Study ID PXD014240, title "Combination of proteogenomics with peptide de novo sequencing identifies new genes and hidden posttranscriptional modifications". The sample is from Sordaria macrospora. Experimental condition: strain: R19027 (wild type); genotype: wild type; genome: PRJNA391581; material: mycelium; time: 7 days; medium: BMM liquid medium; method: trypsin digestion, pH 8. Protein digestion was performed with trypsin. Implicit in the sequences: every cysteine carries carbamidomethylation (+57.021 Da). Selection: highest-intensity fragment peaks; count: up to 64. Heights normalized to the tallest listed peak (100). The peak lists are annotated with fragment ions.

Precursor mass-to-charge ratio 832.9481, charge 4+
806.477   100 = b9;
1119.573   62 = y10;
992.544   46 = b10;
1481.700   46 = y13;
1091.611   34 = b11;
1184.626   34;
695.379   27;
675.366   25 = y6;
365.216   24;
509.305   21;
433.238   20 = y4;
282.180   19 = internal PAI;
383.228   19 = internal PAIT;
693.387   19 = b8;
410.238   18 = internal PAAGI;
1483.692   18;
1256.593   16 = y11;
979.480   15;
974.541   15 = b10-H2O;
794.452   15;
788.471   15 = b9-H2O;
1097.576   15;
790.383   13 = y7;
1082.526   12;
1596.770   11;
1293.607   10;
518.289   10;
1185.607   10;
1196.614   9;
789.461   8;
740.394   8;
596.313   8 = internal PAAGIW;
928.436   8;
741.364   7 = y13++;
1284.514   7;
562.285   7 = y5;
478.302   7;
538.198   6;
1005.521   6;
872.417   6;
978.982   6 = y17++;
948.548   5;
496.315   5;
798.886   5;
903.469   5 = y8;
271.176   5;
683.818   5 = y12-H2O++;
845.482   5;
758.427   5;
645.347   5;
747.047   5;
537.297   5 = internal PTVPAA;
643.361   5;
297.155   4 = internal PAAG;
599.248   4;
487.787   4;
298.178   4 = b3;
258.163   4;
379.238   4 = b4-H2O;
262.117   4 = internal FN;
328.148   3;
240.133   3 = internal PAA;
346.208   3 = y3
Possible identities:
1) VPTVPAAGIWVPAITLFNPQHDTLDLESQAK (confidence 99%)
Molecular formula: C153H238N38O45; Calculated mass: 3327.7503 Da; Share of listed intensity explained: 61%; From protein: Dihydrodipicolinate synthase (SMACR_03823, A0A8S8ZP81); Protein's organism: Sordaria macrospora; Neutral mass: 3327.763 Da; Order not shown by the fragments: V1-T3, V4-G8, P12-I14, T15-N18, P19-Q20, D22-T23, Q29-K31